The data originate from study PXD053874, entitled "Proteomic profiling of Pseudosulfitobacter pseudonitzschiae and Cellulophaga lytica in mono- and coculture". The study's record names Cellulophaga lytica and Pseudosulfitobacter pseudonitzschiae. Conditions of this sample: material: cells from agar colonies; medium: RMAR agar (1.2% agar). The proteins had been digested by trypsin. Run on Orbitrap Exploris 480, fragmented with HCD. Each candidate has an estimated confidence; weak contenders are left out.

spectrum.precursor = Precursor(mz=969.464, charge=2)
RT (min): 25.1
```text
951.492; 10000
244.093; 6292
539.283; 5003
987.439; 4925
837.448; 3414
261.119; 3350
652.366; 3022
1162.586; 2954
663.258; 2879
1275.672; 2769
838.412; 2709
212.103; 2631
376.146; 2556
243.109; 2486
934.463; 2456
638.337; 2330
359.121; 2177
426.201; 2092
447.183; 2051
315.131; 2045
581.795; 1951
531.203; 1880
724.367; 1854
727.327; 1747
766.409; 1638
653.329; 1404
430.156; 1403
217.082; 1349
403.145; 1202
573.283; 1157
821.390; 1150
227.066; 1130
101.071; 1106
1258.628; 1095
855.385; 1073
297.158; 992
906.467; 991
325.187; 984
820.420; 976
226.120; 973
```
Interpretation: IPQAEINANPNISEADQN
How sure: 99%
Modified residues: none
Theoretical neutral mass: 1936.9126 Da
Intensity explained: 80%
Bonds covered: 10 of 17
Taxon: Cellulophaga lytica
Observed mass: 1936.913 Da
Order taken from the database: I1-E5, P10-N11, S13-E14, Q17-N18
Fragment ions: imm Q (101.071), int(NP) (212.103), int(SE) (217.082), int(PQ) (226.120), y2-H2O (243.109), y2-NH3 (244.093), y2 (261.119), int(PQA) (297.158), int(ADQ) (315.131), int(PNI) (325.187), y3-NH3 (359.121), y3 (376.146), int(SEAD) (403.145), int(PQAE) (426.201), y4-NH3 (430.156), y4 (447.183), b5 (539.283), b6 (652.366), int(PQAEIN) (653.329), y6 (663.258), b7 (766.409), b8-NH3 (820.420), b8 (837.448), b9-NH3 (934.463), b9 (951.492), y9 (987.439), b11 (1162.586), b12 (1275.672)